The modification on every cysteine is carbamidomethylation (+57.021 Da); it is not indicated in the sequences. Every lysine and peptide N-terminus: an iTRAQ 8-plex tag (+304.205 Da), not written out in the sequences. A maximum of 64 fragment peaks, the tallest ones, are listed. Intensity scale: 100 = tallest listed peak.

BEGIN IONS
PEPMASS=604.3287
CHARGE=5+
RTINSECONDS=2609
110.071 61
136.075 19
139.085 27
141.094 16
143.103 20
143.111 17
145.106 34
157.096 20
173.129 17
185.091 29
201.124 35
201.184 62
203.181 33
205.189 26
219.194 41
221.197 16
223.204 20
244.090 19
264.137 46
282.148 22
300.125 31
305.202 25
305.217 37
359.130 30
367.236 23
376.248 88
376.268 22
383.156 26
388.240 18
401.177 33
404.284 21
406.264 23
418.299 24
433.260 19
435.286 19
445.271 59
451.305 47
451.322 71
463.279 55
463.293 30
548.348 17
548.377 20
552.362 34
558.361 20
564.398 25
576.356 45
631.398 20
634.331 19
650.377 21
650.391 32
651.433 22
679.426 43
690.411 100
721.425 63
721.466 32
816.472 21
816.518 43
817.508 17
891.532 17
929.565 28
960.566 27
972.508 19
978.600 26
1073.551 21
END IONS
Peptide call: ASLNPSDTPPSIVNEDFLHDLK, 90%
PTMs: only the fixed ones
Chemical formula: C120[13C]14H213N33[15N]2O43
Share of listed intensity explained: 34%
Backbone bonds with an ion: 9 of 21
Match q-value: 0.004
Organism: Felis catus
Measured neutral mass: 3016.607 Da
Order taken from the database: P5-F17
Fragment annotation: 110.071 -> imm H, 376.248 -> b1, 435.286 -> a2, 445.271 -> b2-H2O, 451.322 -> y1, 463.279 -> b2, 548.377 -> a3, 558.361 -> b3-H2O, 564.398 -> y2, 576.356 -> b3, 679.426 -> y3, 690.411 -> b4, 816.472 -> y4, 929.565 -> y5, 1073.551 -> b8-NH3

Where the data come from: The sample is from Felis catus. Sample details: time: 7 days post-infection. The digest was prepared with trypsin. Spectra were acquired on TripleTOF 5600.